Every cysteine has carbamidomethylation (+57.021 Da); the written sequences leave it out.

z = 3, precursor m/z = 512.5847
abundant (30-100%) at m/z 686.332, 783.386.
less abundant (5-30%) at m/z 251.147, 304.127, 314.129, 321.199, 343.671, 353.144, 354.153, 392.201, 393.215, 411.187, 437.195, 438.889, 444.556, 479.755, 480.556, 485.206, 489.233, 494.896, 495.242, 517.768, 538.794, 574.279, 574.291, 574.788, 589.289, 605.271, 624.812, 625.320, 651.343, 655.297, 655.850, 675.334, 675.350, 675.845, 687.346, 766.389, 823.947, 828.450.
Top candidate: EGTTNLHPPPESEK
Estimated confidence: probable
Monoisotopic mass: 1534.7264 Da
Precursor error: +3.8 ppm
Bonds covered: 6 of 13
From protein: Uncharacterized protein (NEF87_004051, A0ABY6HWK5)
Position in protein: 155-168
Precursor neutral mass: 1534.732 Da
Residues the ladder does not order: E1-G2, N5-H7, P10-K14
Peaks accounted for: 343.671: y6++ | 392.201: y7++ | 411.187: int. PPES | 485.206: b5-H2O+ | 574.291: y10++ | 574.788: y10++ iso1 | 589.289: y5+ | 624.812: y11++ | 675.334: y12++ | 686.332: y6+ | 783.386: y7+

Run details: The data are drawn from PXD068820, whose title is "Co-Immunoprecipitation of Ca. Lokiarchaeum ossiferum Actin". Sample from Candidatus Lokiarchaeum ossiferum. The sample: material: formaldehyde-crosslinked cell lysate; treatment: anti-Lokiactin antibody pull-down; extract: immunoprecipitation, on-bead digest. Enzyme used for proteolysis: trypsin. These spectra were measured on timsTOF HT.